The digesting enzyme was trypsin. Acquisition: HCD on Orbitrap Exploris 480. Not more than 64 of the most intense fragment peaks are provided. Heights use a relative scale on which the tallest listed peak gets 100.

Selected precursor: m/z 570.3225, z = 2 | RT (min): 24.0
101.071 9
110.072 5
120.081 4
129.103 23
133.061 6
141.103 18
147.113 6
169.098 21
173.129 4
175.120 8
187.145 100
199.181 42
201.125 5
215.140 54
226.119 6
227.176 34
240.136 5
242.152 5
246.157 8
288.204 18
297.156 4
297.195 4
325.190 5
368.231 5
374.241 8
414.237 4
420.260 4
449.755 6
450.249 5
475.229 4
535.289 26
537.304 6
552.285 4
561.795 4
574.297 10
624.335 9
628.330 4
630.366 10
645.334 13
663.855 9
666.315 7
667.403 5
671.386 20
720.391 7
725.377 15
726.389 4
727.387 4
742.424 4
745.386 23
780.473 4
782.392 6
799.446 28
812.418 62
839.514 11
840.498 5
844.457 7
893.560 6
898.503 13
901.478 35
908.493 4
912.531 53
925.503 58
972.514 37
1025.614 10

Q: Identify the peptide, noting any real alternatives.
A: TLISTSYNIK, firm

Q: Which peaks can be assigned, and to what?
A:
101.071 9 unassigned
110.072 5 unassigned
120.081 4 unassigned
129.103 23 y1-18
133.061 6 unassigned
141.103 18 unassigned
147.113 6 y1
169.098 21 unassigned
173.129 4 unassigned
175.120 8 unassigned
187.145 100 a2
199.181 42 unassigned
201.125 5 unassigned
215.140 54 b2
226.119 6 unassigned
227.176 34 unassigned
240.136 5 unassigned
242.152 5 unassigned
246.157 8 unassigned
288.204 18 unassigned
297.156 4 unassigned
297.195 4 unassigned
325.190 5 unassigned
368.231 5 unassigned
374.241 8 y3
414.237 4 unassigned
420.260 4 unassigned
449.755 6 unassigned
450.249 5 unassigned
475.229 4 unassigned
535.289 26 unassigned
537.304 6 y4
552.285 4 unassigned
561.795 4 unassigned
574.297 10 unassigned
624.335 9 y5
628.330 4 unassigned
630.366 10 unassigned
645.334 13 unassigned
663.855 9 unassigned
666.315 7 unassigned
667.403 5 unassigned
671.386 20 unassigned
720.391 7 unassigned
725.377 15 unassigned
726.389 4 unassigned
727.387 4 unassigned
742.424 4 unassigned
745.386 23 unassigned
780.473 4 unassigned
782.392 6 unassigned
799.446 28 unassigned
812.418 62 y7
839.514 11 unassigned
840.498 5 unassigned
844.457 7 unassigned
893.560 6 unassigned
898.503 13 unassigned
901.478 35 unassigned
908.493 4 unassigned
912.531 53 unassigned
925.503 58 y8
972.514 37 unassigned
1025.614 10 unassigned

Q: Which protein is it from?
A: Alanine dehydrogenase (SAMN02745219_00489, A0A1M6BS08, Desulfofundulus thermosubterraneus), residues 217 to 226.

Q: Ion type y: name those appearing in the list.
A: y1, y3, y4, y5, y7 and y8.

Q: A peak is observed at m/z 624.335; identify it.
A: That peak, m/z 624.335, is y5: the last 5 residues (SYNIK), charge 1+.